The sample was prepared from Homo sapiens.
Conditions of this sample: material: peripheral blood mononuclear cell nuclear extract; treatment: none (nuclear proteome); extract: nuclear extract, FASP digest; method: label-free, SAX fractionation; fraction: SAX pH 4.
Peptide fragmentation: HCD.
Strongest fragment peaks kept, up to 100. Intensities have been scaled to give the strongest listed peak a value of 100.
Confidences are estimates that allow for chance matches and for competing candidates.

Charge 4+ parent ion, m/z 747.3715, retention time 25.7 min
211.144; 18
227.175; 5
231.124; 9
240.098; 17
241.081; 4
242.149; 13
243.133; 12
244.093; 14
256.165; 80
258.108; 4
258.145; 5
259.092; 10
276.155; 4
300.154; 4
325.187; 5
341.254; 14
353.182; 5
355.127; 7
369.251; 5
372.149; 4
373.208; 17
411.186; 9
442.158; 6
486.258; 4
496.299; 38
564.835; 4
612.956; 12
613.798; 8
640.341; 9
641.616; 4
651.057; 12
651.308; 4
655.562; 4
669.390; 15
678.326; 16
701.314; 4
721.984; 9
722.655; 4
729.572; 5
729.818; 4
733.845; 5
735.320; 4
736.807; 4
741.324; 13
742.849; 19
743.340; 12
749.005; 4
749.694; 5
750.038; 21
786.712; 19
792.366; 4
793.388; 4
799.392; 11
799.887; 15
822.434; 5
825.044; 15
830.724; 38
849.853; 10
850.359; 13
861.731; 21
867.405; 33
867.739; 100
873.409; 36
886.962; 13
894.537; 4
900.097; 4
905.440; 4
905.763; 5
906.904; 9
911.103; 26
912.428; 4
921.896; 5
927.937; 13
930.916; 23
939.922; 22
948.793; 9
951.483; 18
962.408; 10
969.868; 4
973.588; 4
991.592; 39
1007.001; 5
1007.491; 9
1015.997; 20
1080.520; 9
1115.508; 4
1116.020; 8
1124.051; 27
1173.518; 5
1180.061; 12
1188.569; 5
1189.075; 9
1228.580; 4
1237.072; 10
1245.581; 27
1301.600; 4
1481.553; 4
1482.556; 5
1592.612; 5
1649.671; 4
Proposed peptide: AALIQDQSEEEEEEEKHPPKPAKPEK
Probability: 0.99
Other contenders: none found
Formula: C128H204N34O48
Calculated monoisotopic mass: 2985.4567 Da
Precursor mass error: +0.1 ppm
Explained intensity: 41%
Backbone bonds with an ion: 16 of 25
Organism: Homo sapiens
Neutral mass: 2985.457 Da
Fragment ions: {"242.149": "y4-H2O^2", "256.165": "b3", "258.145": "y2-H2O", "276.155": "y2", "341.254": "a4", "369.251": "b4", "372.149": "int. QDQ", "373.208": "y3", "496.299": "y9^2", "564.835": "y10^2", "669.390": "y6", "749.694": "y19^3", "822.434": "y14^2", "830.724": "y21^3", "873.409": "y22^3", "886.962": "y15^2", "894.537": "y8", "911.103": "y23^3", "948.793": "y24^3", "951.483": "y16^2", "973.588": "y9-H2O", "991.592": "y9", "1007.001": "y17-H2O^2", "1007.491": "y17-NH3^2", "1015.997": "y17^2", "1080.520": "y18^2", "1124.051": "y19^2", "1237.072": "y21-NH3^2", "1245.581": "y21^2"}